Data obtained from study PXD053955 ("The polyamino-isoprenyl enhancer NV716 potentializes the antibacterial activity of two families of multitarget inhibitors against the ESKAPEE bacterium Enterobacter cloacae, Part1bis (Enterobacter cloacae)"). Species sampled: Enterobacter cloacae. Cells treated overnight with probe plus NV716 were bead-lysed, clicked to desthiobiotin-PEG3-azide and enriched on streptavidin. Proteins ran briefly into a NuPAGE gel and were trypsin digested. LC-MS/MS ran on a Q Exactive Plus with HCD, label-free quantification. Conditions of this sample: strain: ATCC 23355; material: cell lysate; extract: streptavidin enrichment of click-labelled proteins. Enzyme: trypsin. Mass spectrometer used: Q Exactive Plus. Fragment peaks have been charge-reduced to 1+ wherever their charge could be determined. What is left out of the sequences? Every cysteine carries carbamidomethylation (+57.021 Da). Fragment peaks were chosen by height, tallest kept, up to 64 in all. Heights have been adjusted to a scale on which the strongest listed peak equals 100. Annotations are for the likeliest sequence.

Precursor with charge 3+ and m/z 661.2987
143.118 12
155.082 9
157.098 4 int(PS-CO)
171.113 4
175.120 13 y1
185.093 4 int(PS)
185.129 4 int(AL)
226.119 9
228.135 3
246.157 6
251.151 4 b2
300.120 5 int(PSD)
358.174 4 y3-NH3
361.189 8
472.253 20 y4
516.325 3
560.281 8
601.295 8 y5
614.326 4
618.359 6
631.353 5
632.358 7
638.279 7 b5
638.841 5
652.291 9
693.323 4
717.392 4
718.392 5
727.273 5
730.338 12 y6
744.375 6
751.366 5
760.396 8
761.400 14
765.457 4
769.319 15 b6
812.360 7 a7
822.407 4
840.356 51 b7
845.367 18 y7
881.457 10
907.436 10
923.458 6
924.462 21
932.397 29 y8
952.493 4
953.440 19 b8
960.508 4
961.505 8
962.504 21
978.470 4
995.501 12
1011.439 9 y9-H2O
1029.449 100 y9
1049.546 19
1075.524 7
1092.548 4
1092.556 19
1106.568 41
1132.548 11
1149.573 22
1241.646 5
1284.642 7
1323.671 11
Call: LHEEEMALPSDEEPAER (prob. 99%)
Mods: none
Formula: C82H128N22O33S
Error: +0.4 ppm
Explained intensity: 45%
Backbone bonds with an ion: 11 of 16
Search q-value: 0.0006
Precursor neutral mass: 1980.874 Da
Stretches of unproven order: L1-H2, P14-E16